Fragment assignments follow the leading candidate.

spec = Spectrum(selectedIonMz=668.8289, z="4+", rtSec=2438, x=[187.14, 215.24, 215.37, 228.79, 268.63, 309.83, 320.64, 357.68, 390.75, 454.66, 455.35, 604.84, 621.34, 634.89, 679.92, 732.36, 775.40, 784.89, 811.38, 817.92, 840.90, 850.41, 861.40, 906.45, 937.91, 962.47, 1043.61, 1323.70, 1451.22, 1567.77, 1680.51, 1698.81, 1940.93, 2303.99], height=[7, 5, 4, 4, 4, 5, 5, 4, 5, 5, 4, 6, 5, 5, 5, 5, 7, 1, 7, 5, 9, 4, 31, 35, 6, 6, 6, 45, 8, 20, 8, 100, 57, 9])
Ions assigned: 604.84 is y10++ | 1323.70 is y11+ | 1567.77 is y13+ | 1698.81 is y14+ | 906.45 is y15++ | 1940.93 is y16+ | 732.36 is b7+ | 861.40 is b8+ | 840.90 is y14-H2O++ | 962.47 is y16-NH3++ | 357.68 is b7-H2O++
Leading candidate: TGRSTTQELMEDDRVKRYLEGTS
Certainty: high, 90%
Elemental formula: C109H182N34O42S; Error: -0.2 ppm; Explained intensity: 72%; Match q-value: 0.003; Neutral mass: 2671.286 Da; Residues the ladder does not order: T1-Q7, E11-D12, R14-S23

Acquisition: Sample organism: Homo sapiens. Conditions of this sample: material: ovarian tumor tissue; clinical group: high-grade serous ovarian carcinoma; extract: MHC class I immunoprecipitated peptides (W6/32). Keep in mind that nobody digested this sample with a protease before measuring it. Instrument = Q Exactive HF.